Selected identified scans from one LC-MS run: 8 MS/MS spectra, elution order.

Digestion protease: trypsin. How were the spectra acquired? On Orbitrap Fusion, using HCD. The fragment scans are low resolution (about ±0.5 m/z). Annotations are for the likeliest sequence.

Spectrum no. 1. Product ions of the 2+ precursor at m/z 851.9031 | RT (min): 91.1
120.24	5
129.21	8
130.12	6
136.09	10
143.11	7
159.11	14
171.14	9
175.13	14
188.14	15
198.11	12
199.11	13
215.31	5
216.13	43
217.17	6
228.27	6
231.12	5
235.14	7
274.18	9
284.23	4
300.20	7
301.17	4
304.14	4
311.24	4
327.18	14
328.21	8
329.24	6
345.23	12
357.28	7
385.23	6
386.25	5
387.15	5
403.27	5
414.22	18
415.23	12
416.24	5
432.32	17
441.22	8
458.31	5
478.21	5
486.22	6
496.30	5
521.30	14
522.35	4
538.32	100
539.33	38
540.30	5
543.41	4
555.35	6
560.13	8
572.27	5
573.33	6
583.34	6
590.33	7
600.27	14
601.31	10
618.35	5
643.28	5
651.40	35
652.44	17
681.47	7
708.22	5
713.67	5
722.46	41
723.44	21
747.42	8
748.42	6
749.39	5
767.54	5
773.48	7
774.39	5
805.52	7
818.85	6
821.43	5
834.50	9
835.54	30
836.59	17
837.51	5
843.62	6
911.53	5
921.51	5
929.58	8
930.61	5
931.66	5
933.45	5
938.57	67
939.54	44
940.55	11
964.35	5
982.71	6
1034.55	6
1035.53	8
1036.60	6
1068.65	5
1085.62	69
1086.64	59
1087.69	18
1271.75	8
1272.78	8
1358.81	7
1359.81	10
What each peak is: 175.13 is y1; 304.14 is y2; 441.22 is y3; 538.32 is y4; 651.40 is y5; 722.46 is y6; 835.54 is y7; 938.57 is y8; 1085.62 is y9; 543.41 is y9²⁺; 1271.75 is y10; 1358.81 is y11; 216.13 is b2; 345.23 is b3; 432.32 is b4; 618.35 is b5; 521.30 is y4-NH3; 921.51 is y8-NH3; 1068.65 is y9-NH3; 198.11 is b2-H2O; 199.11 is b2-NH3; 327.18 is b3-H2O; 414.22 is b4-H2O; 600.27 is b5-H2O; 747.42 is b6-H2O; 964.35 is b8-NH3; 1034.55 is b9-H2O; 1035.53 is b9-NH3; 188.14 is a2; 590.33 is a5; 120.24 is immonium F; 159.11 is immonium W; 522.35 is y4-NH3 M+1; 539.33 is y4 M+1; 652.44 is y5 M+1; 723.44 is y6 M+1; 836.59 is y7 M+1; 939.54 is y8 M+1; 1036.60 is b9-NH3 M+1; 1086.64 is y9 M+1; 1272.78 is y10 M+1
Proposed peptides:
- NTESWFCLALPHER	very likely, 90%

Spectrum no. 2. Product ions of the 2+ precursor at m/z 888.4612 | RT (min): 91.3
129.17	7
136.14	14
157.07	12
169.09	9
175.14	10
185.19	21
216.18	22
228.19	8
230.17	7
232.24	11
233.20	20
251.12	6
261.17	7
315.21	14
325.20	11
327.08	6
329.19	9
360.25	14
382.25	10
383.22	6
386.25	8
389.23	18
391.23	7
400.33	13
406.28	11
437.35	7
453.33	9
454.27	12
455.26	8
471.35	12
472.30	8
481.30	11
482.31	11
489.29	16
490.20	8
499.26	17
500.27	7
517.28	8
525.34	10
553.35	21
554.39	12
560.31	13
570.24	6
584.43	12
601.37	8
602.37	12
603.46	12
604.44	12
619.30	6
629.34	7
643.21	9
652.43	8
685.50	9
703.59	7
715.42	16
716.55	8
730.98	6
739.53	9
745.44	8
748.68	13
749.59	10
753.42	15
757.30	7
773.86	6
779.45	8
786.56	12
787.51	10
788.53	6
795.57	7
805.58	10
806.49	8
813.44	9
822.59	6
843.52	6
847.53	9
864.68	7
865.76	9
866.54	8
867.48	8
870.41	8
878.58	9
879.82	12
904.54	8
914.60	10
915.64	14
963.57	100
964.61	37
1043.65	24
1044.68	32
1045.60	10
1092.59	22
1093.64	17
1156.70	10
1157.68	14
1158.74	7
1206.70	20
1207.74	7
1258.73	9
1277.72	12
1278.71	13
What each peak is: 175.14 is y1; 232.24 is y2; 406.28 is y4; 652.43 is y6; 753.42 is y7; 963.57 is y9; 1092.59 is y10; 1206.70 is y11; 1277.72 is y12; 185.19 is b2; 400.33 is b4; 499.26 is b5; 570.24 is b6; 813.44 is b8; 389.23 is y4-NH3; 382.25 is b4-H2O; 481.30 is b5-H2O; 482.31 is b5-NH3; 795.57 is b8-H2O; 471.35 is a5; 157.07 is y1-H2O or a2; 553.35 is y5 or b6-NH3; 500.27 is b5 M+1; 964.61 is y9 M+1; 1093.64 is y10 M+1; 1207.74 is y11 M+1
Proposed peptides:
- ALSQVANEPITVFCAGR	very likely, 90%

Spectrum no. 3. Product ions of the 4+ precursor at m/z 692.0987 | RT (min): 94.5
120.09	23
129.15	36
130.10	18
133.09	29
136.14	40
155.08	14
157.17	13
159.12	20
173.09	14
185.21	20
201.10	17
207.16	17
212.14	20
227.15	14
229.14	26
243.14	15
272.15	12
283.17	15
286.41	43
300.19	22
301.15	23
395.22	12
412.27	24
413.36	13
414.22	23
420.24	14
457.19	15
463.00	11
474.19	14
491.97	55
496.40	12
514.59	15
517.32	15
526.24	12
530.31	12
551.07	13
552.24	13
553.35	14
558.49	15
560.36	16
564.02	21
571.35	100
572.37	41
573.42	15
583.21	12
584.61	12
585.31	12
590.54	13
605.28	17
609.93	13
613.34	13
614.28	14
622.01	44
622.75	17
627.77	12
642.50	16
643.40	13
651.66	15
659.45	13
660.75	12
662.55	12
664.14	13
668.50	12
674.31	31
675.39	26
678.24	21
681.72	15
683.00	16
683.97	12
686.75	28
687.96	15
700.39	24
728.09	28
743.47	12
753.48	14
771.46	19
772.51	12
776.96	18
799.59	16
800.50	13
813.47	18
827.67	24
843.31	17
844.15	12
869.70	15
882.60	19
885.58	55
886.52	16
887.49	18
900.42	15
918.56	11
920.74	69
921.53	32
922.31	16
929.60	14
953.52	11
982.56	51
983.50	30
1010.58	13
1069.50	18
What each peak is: 474.19 is y4; 700.39 is y6; 885.58 is y8; 982.56 is y9; 491.97 is y9²⁺; 1069.50 is y10; 869.70 is y16²⁺; 201.10 is b2; 900.42 is b8; 622.01 is b12²⁺; 728.09 is b14²⁺; 157.17 is y1-H2O; 953.52 is b9-H2O; 173.09 is a2; 743.47 is a7; 286.41 is b5²⁺ or y5²⁺; 553.35 is b5-H2O or y5-H2O; 571.35 is y5 or b5; 771.46 is y7 or b7; 886.52 is y8 M+1; 983.50 is y9 M+1
Proposed peptides:
- EALEKAEEAGVDLVEISPNAEPPVCR	very likely, 90%

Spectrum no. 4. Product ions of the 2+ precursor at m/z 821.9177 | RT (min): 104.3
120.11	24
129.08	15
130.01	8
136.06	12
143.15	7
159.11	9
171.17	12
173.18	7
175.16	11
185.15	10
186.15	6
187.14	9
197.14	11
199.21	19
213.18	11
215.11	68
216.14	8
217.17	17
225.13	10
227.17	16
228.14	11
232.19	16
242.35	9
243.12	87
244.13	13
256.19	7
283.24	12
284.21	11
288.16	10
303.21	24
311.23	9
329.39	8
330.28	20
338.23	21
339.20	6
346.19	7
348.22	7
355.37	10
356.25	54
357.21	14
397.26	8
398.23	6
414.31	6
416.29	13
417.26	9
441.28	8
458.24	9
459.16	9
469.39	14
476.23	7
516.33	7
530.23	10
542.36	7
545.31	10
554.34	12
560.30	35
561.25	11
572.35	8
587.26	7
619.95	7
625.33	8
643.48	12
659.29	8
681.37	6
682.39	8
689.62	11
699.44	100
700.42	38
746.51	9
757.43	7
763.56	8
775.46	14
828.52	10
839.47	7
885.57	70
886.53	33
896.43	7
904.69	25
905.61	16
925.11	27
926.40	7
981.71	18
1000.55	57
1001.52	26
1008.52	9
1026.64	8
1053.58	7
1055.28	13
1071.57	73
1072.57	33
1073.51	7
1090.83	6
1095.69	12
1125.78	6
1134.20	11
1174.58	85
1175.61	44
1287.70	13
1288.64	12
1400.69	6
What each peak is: 175.16 is y1; 232.19 is y2; 303.21 is y3; 416.29 is y4; 699.44 is y6; 828.52 is y7; 885.57 is y8; 1000.55 is y9; 1071.57 is y10; 1174.58 is y11; 1287.70 is y12; 1400.69 is y13; 757.43 is y14²⁺; 243.12 is b2; 356.25 is b3; 469.39 is b4; 572.35 is b5; 643.48 is b6; 681.37 is y6-H2O; 682.39 is y6-NH3; 1053.58 is y10-H2O; 225.13 is b2-H2O; 338.23 is b3-H2O; 554.34 is b5-H2O; 625.33 is b6-H2O; 926.40 is b9-H2O; 215.11 is a2; 441.28 is a4; 159.11 is immonium W; 357.21 is b3 M+1; 700.42 is y6 M+1; 886.53 is y8 M+1; 1001.52 is y9 M+1; 1072.57 is y10 M+1; 1175.61 is y11 M+1; 1288.64 is y12 M+1
Proposed peptides:
- EILLCADGEPWLAGR	very likely, 90%

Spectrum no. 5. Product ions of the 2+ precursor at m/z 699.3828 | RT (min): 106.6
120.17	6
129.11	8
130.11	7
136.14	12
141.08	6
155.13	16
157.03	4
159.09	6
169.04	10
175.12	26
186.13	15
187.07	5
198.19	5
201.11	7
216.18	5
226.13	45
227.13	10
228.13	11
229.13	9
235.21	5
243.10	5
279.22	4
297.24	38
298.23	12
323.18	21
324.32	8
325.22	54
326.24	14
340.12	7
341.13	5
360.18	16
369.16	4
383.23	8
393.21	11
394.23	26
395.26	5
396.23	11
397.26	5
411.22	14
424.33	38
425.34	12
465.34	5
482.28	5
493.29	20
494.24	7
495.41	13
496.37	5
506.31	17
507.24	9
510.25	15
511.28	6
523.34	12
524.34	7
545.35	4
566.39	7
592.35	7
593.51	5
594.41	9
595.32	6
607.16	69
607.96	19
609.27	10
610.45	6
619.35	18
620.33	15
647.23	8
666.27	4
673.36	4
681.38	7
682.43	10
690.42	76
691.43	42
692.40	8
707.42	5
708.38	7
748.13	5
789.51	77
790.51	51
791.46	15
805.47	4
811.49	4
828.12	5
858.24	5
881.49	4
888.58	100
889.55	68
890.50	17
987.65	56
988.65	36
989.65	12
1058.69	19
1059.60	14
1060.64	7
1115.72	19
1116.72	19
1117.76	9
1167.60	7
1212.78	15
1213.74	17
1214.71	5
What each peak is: 175.12 is y1; 393.21 is y3; 506.31 is y4; 619.35 is y5; 789.51 is y7; 888.58 is y8; 987.65 is y9; 1058.69 is y10; 1115.72 is y11; 1212.78 is y12; 607.16 is y12²⁺; 186.13 is b2; 340.12 is b4; 411.22 is b5; 510.25 is b6; 609.27 is b7; 708.38 is b8; 673.36 is y6-NH3; 169.04 is b2-NH3; 323.18 is b4-NH3; 394.23 is b5-NH3; 493.29 is b6-NH3; 592.35 is b7-NH3; 383.23 is a5; 482.28 is a6; 494.24 is b6-NH3 M+1; 511.28 is b6 M+1; 790.51 is y7 M+1; 889.55 is y8 M+1; 988.65 is y9 M+1; 1059.60 is y10 M+1
Proposed peptides:
- ANPGAVVVAIICDR	very likely, 90%

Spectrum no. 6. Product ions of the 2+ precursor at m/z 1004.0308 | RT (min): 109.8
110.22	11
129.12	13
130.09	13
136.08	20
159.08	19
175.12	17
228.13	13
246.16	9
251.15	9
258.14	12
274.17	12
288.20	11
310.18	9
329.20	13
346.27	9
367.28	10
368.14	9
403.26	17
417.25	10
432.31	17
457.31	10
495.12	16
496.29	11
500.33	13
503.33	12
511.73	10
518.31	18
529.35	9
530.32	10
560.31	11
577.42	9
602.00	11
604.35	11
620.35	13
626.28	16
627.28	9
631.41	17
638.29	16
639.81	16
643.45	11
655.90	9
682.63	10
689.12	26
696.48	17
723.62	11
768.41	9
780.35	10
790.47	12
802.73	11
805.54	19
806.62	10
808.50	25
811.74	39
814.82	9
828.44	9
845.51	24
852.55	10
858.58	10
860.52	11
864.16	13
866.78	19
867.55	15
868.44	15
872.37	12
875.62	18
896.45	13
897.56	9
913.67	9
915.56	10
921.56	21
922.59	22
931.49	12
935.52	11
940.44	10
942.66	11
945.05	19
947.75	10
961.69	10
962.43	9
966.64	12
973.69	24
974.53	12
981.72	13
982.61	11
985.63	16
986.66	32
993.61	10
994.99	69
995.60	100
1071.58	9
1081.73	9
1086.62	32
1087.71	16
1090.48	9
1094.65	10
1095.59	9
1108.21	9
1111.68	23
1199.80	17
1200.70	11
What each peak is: 175.12 is y1; 274.17 is y2; 403.26 is y3; 518.31 is y4; 631.41 is y5; 845.51 is y7; 973.69 is y8; 1086.62 is y9; 1199.80 is y10; 811.74 is y14²⁺; 258.14 is b2; 638.29 is b5; 808.50 is b7; 921.56 is b8; 500.33 is y4-H2O; 620.35 is b5-H2O; 790.47 is b7-H2O; 994.99 is p-H2O²⁺; 110.22 is immonium H; 974.53 is y8 M+1; 1087.71 is y9 M+1; 1200.70 is y10 M+1
Proposed peptides:
- EQQHDGLLLQTILDEVR	near certain, 99%
Mods: none
Precursor error: +1.9 ppm
Intensity explained: 30%
Order taken from the database: E1-Q2, H4-D5, G6-L7, T11-I12

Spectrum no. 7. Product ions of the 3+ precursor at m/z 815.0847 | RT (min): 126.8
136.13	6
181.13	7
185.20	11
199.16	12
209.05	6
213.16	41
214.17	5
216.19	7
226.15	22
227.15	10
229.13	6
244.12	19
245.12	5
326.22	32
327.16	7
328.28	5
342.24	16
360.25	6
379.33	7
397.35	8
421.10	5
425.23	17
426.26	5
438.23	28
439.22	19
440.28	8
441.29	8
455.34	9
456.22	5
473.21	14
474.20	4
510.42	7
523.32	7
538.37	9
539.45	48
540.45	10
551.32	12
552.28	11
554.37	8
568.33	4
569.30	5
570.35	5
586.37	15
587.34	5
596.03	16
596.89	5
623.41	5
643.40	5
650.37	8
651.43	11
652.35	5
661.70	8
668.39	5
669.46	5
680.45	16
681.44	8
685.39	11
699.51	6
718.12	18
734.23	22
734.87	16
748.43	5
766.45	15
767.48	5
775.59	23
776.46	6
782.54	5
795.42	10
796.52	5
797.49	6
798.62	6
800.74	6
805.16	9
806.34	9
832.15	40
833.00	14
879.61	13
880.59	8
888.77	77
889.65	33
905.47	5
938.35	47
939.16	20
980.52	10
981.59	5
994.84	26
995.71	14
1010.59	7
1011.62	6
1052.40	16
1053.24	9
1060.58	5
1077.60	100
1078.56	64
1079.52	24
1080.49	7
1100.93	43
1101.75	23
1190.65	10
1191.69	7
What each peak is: 623.41 is y5; 680.45 is y6; 795.42 is y7; 980.52 is y9; 1077.60 is y10; 539.45 is y10²⁺; 1190.65 is y11; 596.03 is y11²⁺; 718.12 is y13²⁺; 775.59 is y14²⁺; 832.15 is y15²⁺; 888.77 is y16²⁺; 938.35 is y17²⁺; 994.84 is y18²⁺; 1052.40 is y19²⁺; 1100.93 is y20²⁺; 734.23 is y20³⁺; 244.12 is b2; 569.30 is b5; 668.39 is b6; 905.47 is y8-H2O; 1060.58 is y10-NH3; 226.15 is b2-H2O; 438.23 is b4-H2O; 551.32 is b5-H2O; 650.37 is b6-H2O; 651.43 is b6-NH3; 216.19 is a2; 652.35 is b6-NH3 M+1; 681.44 is y6 M+1; 796.52 is y7 M+1; 981.59 is y9 M+1; 1078.56 is y10 M+1; 1191.69 is y11 M+1
Proposed peptides:
- ENPDLVLLDIMLPGKDGMTICR	very likely, 90%

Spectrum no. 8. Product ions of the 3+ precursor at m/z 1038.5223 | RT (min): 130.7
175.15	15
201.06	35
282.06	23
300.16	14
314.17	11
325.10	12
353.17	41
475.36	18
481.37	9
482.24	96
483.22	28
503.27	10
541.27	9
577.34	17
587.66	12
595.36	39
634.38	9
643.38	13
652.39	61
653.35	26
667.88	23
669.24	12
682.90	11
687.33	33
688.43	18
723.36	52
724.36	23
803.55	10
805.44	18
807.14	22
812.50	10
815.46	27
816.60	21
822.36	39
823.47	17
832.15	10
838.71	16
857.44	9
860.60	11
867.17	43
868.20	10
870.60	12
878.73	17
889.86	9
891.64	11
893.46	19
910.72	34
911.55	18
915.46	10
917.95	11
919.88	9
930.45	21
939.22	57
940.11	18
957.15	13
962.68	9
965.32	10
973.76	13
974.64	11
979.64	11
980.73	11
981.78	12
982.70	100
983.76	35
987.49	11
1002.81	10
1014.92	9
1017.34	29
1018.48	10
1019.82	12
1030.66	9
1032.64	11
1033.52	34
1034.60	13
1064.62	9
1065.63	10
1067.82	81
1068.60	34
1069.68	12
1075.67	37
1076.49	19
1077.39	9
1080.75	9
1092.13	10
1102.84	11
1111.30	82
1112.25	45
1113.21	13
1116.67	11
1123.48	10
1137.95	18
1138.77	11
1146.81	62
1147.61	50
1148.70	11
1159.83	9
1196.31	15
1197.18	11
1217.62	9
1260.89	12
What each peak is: 175.15 is y1; 475.36 is y4; 687.33 is y6; 815.46 is y7; 930.45 is y8; 1033.52 is y9; 1217.62 is y11; 867.17 is y16²⁺; 910.72 is y17²⁺; 939.22 is y18²⁺; 982.70 is y19²⁺; 1067.82 is y21²⁺; 1111.30 is y22²⁺; 1146.81 is y23²⁺; 1196.31 is y24²⁺; 353.17 is b4; 482.24 is b5; 595.36 is b6; 652.39 is b7; 723.36 is b8; 822.36 is b9; 893.46 is b10; 577.34 is b6-H2O; 634.38 is b7-H2O; 805.44 is b9-NH3; 483.22 is b5 M+1; 653.35 is b7 M+1; 688.43 is y6 M+1; 724.36 is b8 M+1; 823.47 is b9 M+1; 1034.60 is y9 M+1
Proposed peptides:
- [-17.0265]-QAVAEIGAVASGISGSGPTLFALCDKPDTAQR	very likely, 90%